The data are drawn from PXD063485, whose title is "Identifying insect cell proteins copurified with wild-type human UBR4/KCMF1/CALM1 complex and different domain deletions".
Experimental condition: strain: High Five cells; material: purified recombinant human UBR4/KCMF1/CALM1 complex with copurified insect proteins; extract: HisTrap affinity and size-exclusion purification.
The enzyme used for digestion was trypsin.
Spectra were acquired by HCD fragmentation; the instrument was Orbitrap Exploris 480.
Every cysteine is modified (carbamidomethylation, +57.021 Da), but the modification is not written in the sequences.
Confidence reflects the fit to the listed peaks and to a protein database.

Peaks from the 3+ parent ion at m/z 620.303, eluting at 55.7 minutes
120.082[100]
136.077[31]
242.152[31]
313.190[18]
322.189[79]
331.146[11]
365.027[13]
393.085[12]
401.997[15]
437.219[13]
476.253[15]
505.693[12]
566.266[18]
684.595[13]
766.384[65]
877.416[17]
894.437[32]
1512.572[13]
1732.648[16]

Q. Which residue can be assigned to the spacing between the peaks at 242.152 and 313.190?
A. The match is alanine (A): gap 71.038, residue mass 71.037.

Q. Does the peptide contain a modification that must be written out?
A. No reportable modification.

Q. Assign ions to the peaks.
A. 322.189 -> y2, 437.219 -> y3, 566.266 -> y4, 766.384 -> y6, 894.437 -> y7, 242.152 -> b2, 313.190 -> b3, 476.253 -> b4, 877.416 -> y7-NH3, 120.082 -> Imm-F, 136.077 -> Imm-Y

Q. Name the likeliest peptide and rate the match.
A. {"LQAYLDNFQSIEDFR": "firm"}

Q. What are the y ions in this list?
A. y2, y3, y4, y6 and y7.

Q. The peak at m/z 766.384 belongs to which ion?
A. m/z 766.384 is identified as y6, representing the last 6 residues (SIEDFR), charge 1+.

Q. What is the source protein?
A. La-related protein 1-like (LOC113508673, A0A7E5X2W4), residues 1168 to 1182.

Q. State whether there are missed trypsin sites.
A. Missed sites: 0.